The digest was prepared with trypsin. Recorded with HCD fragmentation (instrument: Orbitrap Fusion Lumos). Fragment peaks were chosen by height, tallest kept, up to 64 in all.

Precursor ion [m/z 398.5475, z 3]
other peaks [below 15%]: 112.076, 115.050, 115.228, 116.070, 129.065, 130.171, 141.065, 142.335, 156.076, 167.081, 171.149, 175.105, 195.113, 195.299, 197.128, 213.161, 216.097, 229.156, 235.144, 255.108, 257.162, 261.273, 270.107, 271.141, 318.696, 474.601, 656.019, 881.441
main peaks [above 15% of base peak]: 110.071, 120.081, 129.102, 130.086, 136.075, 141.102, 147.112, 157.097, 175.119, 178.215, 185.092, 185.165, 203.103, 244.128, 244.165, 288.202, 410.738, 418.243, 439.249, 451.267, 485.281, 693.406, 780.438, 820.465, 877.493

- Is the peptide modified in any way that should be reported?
  Yes, it is modified: a diglycine remnant of ubiquitin on K6.

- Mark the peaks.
    175.119 y1 +R
  288.202 y2 +I
  451.267 y3 +Y
  693.406 y4 +K[GG]
  780.438 y5 +S
  877.493 y6 +P
  439.249 y6^2+
  203.103 b2 +TT
  185.092 b2-18
  136.075 imm(Y)

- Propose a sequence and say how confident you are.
  TTNPSK[GG]YIR
Reliability: 0.99
Next best: none close